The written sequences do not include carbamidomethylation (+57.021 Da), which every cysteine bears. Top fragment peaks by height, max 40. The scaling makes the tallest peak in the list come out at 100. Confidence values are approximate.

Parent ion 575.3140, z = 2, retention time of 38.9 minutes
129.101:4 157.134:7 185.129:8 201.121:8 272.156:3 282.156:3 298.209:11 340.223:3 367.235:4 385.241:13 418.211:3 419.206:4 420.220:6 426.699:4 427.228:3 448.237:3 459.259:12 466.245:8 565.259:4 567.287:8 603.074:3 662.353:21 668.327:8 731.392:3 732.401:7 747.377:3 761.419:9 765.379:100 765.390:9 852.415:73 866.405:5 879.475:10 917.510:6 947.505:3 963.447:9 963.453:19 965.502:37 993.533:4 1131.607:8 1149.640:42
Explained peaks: y4 at 420.220; y5 +F at 567.287; y6 +T at 668.327; y7 +P at 765.390; y8 +S at 852.415; y9 +L at 965.502; b2 +AL at 185.129; b3 +L at 298.209; b4 +S at 385.241; y7-H2O at 747.377; y9-H2O at 947.505; b4-H2O at 367.235; a2 at 157.134
Call: ALLSPTFTSGR (0.99)
Mods: none | Molecular formula: C51H84N14O16 | Monoisotopic mass: 1148.6190 Da | Error: -4.8 ppm | Intensity explained: 38% | Residues whose order the peaks leave open: A1-L2, T8-R11

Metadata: The enzyme used for digestion was trypsin.